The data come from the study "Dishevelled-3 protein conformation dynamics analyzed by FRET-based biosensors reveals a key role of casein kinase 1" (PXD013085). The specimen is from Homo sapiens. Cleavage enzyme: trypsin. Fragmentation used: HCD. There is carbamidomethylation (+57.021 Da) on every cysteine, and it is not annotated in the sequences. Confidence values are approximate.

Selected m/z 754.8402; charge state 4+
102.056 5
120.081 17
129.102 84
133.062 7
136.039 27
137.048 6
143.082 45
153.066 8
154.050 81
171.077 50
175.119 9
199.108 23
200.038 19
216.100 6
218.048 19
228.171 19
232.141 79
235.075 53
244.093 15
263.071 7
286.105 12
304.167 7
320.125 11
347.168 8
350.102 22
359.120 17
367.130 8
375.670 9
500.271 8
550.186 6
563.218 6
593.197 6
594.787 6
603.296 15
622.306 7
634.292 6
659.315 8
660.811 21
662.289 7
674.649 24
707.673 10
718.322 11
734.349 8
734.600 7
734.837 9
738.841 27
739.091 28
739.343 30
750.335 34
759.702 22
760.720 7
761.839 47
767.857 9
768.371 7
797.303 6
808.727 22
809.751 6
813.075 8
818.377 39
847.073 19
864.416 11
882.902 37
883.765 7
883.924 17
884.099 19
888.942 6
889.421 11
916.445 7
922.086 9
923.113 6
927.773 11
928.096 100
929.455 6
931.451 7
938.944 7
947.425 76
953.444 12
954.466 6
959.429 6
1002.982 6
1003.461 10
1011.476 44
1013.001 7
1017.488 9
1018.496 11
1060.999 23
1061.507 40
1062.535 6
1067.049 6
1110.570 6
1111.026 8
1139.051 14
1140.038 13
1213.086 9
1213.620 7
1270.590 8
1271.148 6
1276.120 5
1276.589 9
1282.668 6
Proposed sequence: SM[Oxidation]DQDFGVVKEEISDDNARLPCFN[Deamidated]GR (85%); SM[Oxidation]DQDFGVVKEEISDDN[Deamidated]ARLPCFNGR (10%)
Modified residues: oxidation on M2 and deamidation on N24
Molecular formula: C125H194N36O47S2
Calculated mass: 3015.3339 Da
Precursor mass error: -0.7 ppm
Matched intensity: 57%
Cleavages seen: 17 of 25
Protein's organism: Homo sapiens
Observed mass: 3015.332 Da
Order not fixed by the main ion series: S1-M2, G7-V8, N17-F23
Peak labels (first sequence): 175.119 = y1, 232.141 = y2, 347.168 = y3, 603.296 = y10^2, 660.811 = y11^2, 718.322 = y12^2, 761.839 = y13^2, 818.377 = y14^2, 882.902 = y15^2, 947.425 = y16^2, 1011.476 = y17^2, 674.649 = y17^3, 1060.999 = y18^2, 707.673 = y18^3, 1139.051 = y20^2, 759.702 = y20^3, 808.727 = y21^3, 847.073 = y22^3, 928.096 = y24^3, 235.075 = b2, 350.102 = b3, 594.787 = y10-17^2, 171.077 = b2-64, 286.105 = b3-64, 738.841 = b13-18^2, 750.335 = parent-18^4, 216.100 = int DQ-28, 228.171 = int VK, 244.093 = int DQ, 263.071 = int M[Oxidation]D, 304.167 = int FGV, 320.125 = int DFG, 359.120 = int DQD, 500.271 = int KEEI, 102.056 = Imm-E, 120.081 = Imm-F, 739.343 = b13-18^2 iso1, 1061.507 = y18^2 iso1